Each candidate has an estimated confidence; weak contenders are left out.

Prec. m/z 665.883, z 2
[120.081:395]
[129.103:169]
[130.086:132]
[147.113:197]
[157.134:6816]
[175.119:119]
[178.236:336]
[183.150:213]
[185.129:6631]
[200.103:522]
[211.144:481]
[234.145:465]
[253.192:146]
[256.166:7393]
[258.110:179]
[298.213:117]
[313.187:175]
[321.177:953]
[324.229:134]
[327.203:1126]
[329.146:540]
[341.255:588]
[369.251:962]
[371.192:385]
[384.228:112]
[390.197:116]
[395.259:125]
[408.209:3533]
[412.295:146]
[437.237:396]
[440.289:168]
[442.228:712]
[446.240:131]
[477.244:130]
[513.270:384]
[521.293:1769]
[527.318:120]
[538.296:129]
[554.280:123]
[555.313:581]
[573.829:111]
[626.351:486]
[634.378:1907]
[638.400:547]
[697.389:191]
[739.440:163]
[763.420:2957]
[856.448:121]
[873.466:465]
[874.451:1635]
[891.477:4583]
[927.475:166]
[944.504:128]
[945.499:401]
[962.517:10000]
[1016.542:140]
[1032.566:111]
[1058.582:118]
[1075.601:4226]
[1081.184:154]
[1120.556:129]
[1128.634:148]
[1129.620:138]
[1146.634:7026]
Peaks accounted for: 147.113 -> y1 +K; 234.145 -> y2 +S; 321.177 -> y3 +S; 408.209 -> y4 +S; 521.293 -> y5 +I; 634.378 -> y6 +L; 763.420 -> y7 +E; 891.477 -> y8 +Q; 446.240 -> y8²⁺; 962.517 -> y9 +A; 1075.601 -> y10 +L; 1146.634 -> y11 +A; 185.129 -> b2 +AI; 256.166 -> b3 +A; 369.251 -> b4 +L; 440.289 -> b5 +A; 697.389 -> b7 +QE; 129.103 -> y1-H2O; 130.086 -> y1-NH3; 390.197 -> y4-H2O; 873.466 -> y8-H2O; 874.451 -> y8-NH3; 437.237 -> y8-H2O²⁺; 944.504 -> y9-H2O; 1058.582 -> y10-NH3; 1128.634 -> y11-H2O; 1129.620 -> y11-NH3; 157.134 -> a2; 341.255 -> a4; 412.295 -> a5; 200.103 -> int(AQ); 258.110 -> int(QE); 298.213 -> int(IAL); 313.187 -> int(LAQ); 329.146 -> int(AQE); 371.192 -> int(QEL); 442.228 -> int(LAQE)
Peptide: AIALAQELISSSK, probability 0.99
Mods: none | Share of listed intensity explained: 90% | Bond coverage: 11 of 12 | Protein match: U4/U6 small nuclear ribonucleoprotein Prp3-like (LOC113506270, A0A7E5WX90) | Protein positions: 69-81 | Residues the ladder does not order: A1-I2

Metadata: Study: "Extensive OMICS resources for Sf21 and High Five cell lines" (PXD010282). Species in the dataset: Spodoptera frugiperda and Trichoplusia ni. Sample conditions: strain: High Five; material: cells; extract: tryptic peptides, high pH reversed-phase prefractionated; method: MaxQuant Andromeda peak list, HCD FTMS. The digestion used trypsin. Multiply charged fragments may be listed at their singly charged m/z, since the data were charge-deconvoluted.